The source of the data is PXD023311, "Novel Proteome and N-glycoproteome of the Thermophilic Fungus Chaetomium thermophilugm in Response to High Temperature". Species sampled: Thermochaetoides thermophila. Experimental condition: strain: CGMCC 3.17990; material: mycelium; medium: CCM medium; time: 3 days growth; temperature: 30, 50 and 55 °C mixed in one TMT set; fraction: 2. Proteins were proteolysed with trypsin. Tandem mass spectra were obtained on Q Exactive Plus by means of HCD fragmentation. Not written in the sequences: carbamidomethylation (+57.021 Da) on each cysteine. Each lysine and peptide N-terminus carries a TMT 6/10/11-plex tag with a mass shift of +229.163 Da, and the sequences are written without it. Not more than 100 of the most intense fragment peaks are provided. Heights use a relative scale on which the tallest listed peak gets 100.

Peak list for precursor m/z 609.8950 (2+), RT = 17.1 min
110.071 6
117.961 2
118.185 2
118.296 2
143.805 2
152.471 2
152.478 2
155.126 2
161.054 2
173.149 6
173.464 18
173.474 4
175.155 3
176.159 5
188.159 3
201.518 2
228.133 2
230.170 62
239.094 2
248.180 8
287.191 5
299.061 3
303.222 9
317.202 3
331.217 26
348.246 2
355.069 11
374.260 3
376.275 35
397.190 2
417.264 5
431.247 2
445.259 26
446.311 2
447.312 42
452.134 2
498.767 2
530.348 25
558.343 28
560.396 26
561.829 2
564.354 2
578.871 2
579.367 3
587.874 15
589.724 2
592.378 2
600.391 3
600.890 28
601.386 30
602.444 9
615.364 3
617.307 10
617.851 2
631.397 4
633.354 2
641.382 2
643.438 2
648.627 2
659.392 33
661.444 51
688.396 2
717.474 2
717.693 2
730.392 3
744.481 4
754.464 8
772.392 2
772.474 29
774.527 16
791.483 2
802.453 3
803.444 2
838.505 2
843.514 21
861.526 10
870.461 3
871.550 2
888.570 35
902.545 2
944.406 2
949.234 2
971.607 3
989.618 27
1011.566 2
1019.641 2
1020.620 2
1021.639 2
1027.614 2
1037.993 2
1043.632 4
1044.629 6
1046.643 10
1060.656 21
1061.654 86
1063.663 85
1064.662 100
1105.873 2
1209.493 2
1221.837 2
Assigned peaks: 230.170 cleaved tag | 661.444 y4+ | 447.312 y2+ | 376.275 y1+ | 888.570 y6+ | 659.392 b4+ | 601.386 p-H2O++ M+1 | 772.474 b5+ | 600.890 p-H2O++ | 558.343 b3+ | 331.217 b1+ | 560.396 y3+ | 445.259 b2+ | 530.348 a3+ | 843.514 b6+ | 774.527 y5+ | 303.222 a1+ | 754.464 b5-H2O+ | 417.264 a2+ | 744.481 a5+ | 631.397 a4+ | 641.382 b4-H2O+ | 871.550 y6-NH3+ | 643.438 y4-H2O+ | 228.133 int NI
Peptide: TNITIAK (confidence 0.99)
Chemical formula: C49[13C]8H101N11[15N]2O15
Monoisotopic mass: 1217.7749 Da
Cleavages seen: 6 of 6
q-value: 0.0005